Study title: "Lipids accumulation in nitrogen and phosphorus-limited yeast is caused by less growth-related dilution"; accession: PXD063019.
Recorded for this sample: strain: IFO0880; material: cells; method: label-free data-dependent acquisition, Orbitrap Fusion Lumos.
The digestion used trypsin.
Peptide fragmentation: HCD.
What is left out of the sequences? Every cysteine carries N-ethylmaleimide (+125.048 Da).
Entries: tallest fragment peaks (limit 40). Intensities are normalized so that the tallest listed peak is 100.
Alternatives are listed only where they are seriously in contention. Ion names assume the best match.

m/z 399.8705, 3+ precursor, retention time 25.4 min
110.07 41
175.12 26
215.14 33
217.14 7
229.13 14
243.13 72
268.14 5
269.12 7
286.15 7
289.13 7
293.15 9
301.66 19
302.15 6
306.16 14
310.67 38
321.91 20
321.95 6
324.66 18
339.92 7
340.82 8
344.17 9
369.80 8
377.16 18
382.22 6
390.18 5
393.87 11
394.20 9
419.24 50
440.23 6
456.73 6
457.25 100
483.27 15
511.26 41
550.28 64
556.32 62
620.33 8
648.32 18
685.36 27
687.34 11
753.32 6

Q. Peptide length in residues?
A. It contains 9 residues.

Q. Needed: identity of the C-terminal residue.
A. That is arginine (R).

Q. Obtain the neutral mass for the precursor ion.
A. The m/z less the proton mass (1.00728), all multiplied by 3, is 1196.590 Da.

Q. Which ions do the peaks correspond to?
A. 175.12 (y1), 306.16 (y2), 419.24 (y3), 550.28 (y4), 687.34 (y5), 344.17 (y5^2), 456.73 (y7^2), 286.15 (b2), 511.26 (b4), 648.32 (b5), 324.66 (b5^2), 390.18 (b6^2), 289.13 (y2-NH3), 268.14 (b2-H2O), 269.12 (b2-NH3), 483.27 (a4), 620.33 (a5), 393.87 (p-H2O^3), 394.20 (p-NH3^3), 382.22 (int(RPQ)), 110.07 (immonium H)

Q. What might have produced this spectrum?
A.
1. ERPQHMLMR (99%)

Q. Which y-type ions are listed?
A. y1, y2, y3, y4, y5 and y7.

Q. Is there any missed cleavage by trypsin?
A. Count: 0.